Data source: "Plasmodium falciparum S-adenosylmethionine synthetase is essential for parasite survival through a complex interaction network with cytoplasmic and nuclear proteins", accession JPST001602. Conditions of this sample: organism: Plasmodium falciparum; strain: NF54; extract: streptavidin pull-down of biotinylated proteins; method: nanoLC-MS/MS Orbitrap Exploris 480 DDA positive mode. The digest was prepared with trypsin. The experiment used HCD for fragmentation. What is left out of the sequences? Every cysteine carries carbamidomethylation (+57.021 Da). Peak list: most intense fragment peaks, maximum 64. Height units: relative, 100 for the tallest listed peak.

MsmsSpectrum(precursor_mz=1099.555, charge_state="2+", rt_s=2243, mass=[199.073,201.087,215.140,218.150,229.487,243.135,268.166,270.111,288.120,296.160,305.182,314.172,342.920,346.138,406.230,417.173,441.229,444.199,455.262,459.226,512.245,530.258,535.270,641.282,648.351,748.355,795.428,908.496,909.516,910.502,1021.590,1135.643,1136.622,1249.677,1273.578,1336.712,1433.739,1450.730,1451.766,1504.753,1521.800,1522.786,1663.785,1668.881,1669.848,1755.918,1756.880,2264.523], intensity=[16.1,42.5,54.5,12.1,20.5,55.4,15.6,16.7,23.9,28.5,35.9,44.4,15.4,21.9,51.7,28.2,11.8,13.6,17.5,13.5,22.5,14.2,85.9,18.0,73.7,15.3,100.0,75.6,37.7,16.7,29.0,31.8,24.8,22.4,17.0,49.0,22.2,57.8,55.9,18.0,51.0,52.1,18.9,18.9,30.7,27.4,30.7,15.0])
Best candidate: ELAESFANSNNILFIETSAK
Confidence: very strong, 99%
Also possible: -
Modified residues: none
Theoretical neutral mass: 2197.0903 Da
Bonds covered: 17 of 19
Observed mass: 2197.095 Da
Interpreted peaks: 795.43 (y7+), 535.27 (y5+), 908.50 (y8+), 648.35 (y6+), 1450.73 (y13+), 243.14 (b2+), 215.14 (a2+), 406.23 (y4+), 1521.80 (y14+), 1336.71 (y12+), 314.17 (b3+), 201.09 (int(AE)), 305.18 (y3+), 1135.64 (y10+), 1021.59 (y9+), 296.16 (b3-H2O+), 1755.92 (y16+), 288.12 (int(AES)), 512.25 (b5-H2O+), 1249.68 (y11+), 1433.74 (y13-NH3+), 1668.88 (y15+), 1504.75 (y14-NH3+), 455.26 (int(NNIL)), 1273.58 (b12-NH3+), 270.11 (int(AES-H2O)), 748.36 (b7+), 218.15 (y2+)